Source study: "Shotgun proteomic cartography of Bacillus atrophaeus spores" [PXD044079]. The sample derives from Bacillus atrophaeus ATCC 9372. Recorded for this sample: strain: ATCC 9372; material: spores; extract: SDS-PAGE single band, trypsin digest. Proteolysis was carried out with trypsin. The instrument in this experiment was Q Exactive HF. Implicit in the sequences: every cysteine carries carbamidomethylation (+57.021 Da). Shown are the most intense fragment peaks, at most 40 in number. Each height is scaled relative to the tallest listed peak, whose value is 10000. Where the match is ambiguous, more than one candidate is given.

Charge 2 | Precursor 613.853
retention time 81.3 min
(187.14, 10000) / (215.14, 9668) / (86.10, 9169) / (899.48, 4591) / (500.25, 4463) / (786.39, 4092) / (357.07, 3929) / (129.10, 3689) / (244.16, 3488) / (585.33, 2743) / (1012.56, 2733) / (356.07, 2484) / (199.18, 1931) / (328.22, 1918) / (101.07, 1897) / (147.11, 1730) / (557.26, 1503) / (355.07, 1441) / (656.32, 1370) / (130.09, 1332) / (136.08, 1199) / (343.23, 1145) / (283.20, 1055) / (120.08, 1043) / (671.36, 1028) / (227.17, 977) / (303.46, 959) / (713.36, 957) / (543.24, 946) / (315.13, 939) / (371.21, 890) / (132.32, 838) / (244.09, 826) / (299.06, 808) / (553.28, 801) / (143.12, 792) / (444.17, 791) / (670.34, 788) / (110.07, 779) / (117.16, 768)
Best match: TLILDQAEVPK
Assignment confidence: confident
Modifications: none | Calculated mass: 1225.6918 Da | Share of listed intensity explained: 66% | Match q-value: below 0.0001 | From protein: FAD dependent acyl-CoA dehydrogenase (BATR1942_14330, A0ABN3ZFG1) | Protein positions: 234-244 | Taxon: Bacillus atrophaeus
What each peak is: 187.14 a2+ | 215.14 b2+ | 86.10 L/I immonium | 899.48 y8+ | 786.39 y7+ | 129.10 y1-H2O+ | 244.16 y2+ | 1012.56 y9+ | 199.18 internal LI-CO | 328.22 b3+ | 101.07 Q immonium | 147.11 y1+ | 130.09 y1-NH3+ | 343.23 y3+ | 227.17 internal LI | 315.13 internal DQA | 244.09 internal DQ | 444.17 internal DQAE